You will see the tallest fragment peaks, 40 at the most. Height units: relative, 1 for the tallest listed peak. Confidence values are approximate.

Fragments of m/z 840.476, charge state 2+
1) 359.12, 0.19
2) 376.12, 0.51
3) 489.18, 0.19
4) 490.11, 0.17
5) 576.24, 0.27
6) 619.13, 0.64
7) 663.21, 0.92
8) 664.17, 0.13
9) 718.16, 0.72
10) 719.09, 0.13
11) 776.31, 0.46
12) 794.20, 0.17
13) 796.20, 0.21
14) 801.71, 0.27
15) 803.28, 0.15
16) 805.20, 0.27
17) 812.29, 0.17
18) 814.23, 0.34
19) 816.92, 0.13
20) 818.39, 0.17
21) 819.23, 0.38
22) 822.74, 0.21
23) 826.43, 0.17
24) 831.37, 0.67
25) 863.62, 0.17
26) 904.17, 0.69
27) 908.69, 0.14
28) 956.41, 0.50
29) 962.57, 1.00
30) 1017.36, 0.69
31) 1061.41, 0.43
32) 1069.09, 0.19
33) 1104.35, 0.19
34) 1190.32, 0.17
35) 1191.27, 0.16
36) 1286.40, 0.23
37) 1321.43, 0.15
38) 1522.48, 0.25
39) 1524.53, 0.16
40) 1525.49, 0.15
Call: (+229.16)-EMEVWISSLK(+229.16), 99%
Modified residues: a TMT 6/10/11-plex tag on the N-terminus and a TMT 6/10/11-plex tag on K10; Elemental formula: C71[13C]8H128N14[15N]2O21S; Backbone bonds with an ion: 9 of 9; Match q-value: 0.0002; Species: Mus musculus; Order not fixed by the main ion series: none
Peak labels:
| m/z | ion |
|---|---|
| 962.57 | y6+ |
| 663.21 | y4+ |
| 718.16 | b4+ |
| 904.17 | b5+ |
| 1017.36 | b6+ |
| 831.37 | parent-H2O++ |
| 619.13 | b3+ |
| 376.12 | y1+ |
| 776.31 | y5+ |
| 1061.41 | y7+ |
| 576.24 | y3+ |
| 1286.40 | b9-H2O+ |
| 1104.35 | b7+ |
| 489.18 | y2+ |
| 359.12 | b1+ or y1-NH3+ |
| 490.11 | b2+ |
| 1321.43 | y9+ |
| 719.09 | b4+ M+1 |
| 664.17 | y4+ M+1 |

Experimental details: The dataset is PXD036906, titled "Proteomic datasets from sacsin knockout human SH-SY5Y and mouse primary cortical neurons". The sample is from Mus musculus. Proteins were proteolysed with trypsin. Precursor fragmentation: CID. Fragment tolerance: 0.5 m/z.